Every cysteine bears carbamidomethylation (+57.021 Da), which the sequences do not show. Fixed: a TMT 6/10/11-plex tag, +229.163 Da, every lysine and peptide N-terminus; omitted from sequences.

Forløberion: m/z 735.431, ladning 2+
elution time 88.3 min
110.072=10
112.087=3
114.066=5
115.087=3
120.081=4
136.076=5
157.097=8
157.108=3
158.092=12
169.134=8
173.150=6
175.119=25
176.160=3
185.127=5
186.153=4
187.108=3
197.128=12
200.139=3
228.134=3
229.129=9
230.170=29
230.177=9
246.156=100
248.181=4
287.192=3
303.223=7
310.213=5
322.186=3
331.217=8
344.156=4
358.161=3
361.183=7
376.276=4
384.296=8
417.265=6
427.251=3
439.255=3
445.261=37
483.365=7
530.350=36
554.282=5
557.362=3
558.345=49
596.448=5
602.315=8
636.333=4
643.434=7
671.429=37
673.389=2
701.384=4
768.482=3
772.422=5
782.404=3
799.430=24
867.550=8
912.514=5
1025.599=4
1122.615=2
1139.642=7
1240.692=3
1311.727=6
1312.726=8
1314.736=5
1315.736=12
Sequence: TNIIPVIEDAR [probable, 95%]
Molecular formula: C62[13C]4H113N16[15N]O20 | Backbone bonds with an ion: 9 of 10 | Observed mass: 1468.847 Da
Peaks accounted for:
- 112.087: imm(R-NH3)
- 157.108: y1-H2O
- 158.092: y1-NH3
- 169.134: internal PV-CO
- 175.119: y1
- 197.128: internal PV
- 200.139: internal NI-CO
- 228.134: internal NI
- 229.129: y2-NH3
- 230.170: tag ion
- 246.156: y2
- 303.223: a1
- 310.213: internal IPV
- 331.217: b1
- 344.156: y3-NH3
- 358.161: internal IED
- 361.183: y3
- 417.265: a2
- 427.251: b2-H2O
- 439.255: internal PVIE
- 445.261: b2
- 530.350: a3
- 554.282: internal PVIED
- 558.345: b3
- 643.434: a4
- 671.429: b4
- 768.482: b5
- 782.404: y7-NH3
- 799.430: y7
- 867.550: b6
- 912.514: y8
- 1025.599: y9
- 1122.615: y10-NH3
- 1139.642: y10

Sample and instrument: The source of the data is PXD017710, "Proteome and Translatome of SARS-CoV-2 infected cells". Sampled organism(s): Homo sapiens. Human cells were infected with SARS-CoV-2 and their proteome and translatome were profiled at 2, 6, 10 and 24 hours after infection. Samples were multiplexed with TMT labelling, with a bridge channel of control sample, and the pooled multiplex was fractionated by high-pH reversed-phase chromatography. Sample conditions: run type: fraction series; material: cells; fraction: 4. The protein sample was treated with trypsin for digestion. Spectra were acquired by HCD fragmentation; the instrument was Q Exactive HF.